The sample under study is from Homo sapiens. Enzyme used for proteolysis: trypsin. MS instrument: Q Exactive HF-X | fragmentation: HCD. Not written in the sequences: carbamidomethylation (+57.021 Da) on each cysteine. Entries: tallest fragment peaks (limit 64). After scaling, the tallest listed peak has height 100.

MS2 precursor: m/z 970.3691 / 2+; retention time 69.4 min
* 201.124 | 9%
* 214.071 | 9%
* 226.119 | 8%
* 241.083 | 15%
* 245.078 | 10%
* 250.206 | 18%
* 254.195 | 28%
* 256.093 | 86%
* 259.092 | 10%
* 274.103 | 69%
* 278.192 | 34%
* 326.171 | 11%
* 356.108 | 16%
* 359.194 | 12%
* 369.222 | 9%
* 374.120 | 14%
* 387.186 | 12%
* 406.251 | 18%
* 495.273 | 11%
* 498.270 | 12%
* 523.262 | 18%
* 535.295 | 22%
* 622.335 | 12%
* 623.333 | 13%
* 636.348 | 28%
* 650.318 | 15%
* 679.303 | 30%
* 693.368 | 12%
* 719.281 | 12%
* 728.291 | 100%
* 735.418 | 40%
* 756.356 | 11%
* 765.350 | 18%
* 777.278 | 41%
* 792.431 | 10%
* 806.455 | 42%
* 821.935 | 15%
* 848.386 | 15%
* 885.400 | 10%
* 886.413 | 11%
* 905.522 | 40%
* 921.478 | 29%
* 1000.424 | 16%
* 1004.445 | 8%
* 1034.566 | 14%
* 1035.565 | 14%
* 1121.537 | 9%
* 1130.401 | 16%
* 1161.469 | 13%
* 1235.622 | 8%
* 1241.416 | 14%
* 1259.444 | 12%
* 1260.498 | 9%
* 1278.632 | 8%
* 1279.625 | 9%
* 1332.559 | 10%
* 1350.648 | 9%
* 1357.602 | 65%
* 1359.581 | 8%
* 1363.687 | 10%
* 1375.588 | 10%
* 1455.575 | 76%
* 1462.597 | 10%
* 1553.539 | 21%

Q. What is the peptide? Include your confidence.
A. DSAIPVES[Phospho]DT[Phospho]DDEGAPR[Label:13C(6)]
Chance of being right: 99%

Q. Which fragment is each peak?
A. 226.119 int. GAP, 245.078 int. DE, 256.093 b3-H2O, 274.103 b3, 278.192 y2, 326.171 int. PVE, 359.194 a4, 387.186 b4, 406.251 y4, 535.295 y5, 650.318 y6, 728.291 y13-H3PO4++, 765.350 y7, 777.278 y13++, 848.386 y8-H3PO4, 1130.401 y10-H3PO4, 1259.444 y11-H3PO4, 1455.575 y13-H3PO4, 1553.539 y13

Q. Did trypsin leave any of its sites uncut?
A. Count: 0.